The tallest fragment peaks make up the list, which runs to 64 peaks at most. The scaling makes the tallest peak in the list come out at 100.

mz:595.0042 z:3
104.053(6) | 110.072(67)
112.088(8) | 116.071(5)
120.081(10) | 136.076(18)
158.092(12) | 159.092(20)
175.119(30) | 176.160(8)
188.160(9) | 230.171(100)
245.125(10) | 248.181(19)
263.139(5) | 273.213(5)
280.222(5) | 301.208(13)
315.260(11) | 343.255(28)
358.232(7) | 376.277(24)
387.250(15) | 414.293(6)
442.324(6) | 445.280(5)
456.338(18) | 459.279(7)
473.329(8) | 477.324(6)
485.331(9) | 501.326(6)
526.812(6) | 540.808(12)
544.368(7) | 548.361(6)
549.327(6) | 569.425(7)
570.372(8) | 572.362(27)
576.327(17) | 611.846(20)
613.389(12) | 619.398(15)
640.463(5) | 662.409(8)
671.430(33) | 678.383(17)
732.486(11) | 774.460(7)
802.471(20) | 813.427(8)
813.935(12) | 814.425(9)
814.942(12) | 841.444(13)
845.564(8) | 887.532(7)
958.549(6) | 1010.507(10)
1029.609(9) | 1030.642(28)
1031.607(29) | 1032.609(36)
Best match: (+229.16)-K(+229.16)ADGSYAAWLSR 99%
Formula: C75[13C]8H129N19[15N]2O22 | Bonds covered: 6 of 11 | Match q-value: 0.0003 | Observed mass: 1781.991 Da
Peak assignments: {"imm. R-NH3": 112.09, "imm. Y": 136.08, "y1-NH3": 158.09, "imm. W": 159.09, "y1": 175.12, "intact tag": 230.17, "y2-NH3": 245.13, "b3 2+": 387.25, "b5 2+": 459.28, "b6 2+": 540.81, "b7 2+": 576.33, "b8 2+": 611.85, "y9": 1010.51}

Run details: Sample organism: Homo sapiens. Recorded for this sample: run type: fraction series; material: synovial tissue; mixed groups: rheumatoid arthritis pools and osteoarthritis pools; extract: high pH reversed-phase peptide fraction. Digested with trypsin. The peptide ions were fragmented by HCD; the mass spectrometer was Q Exactive.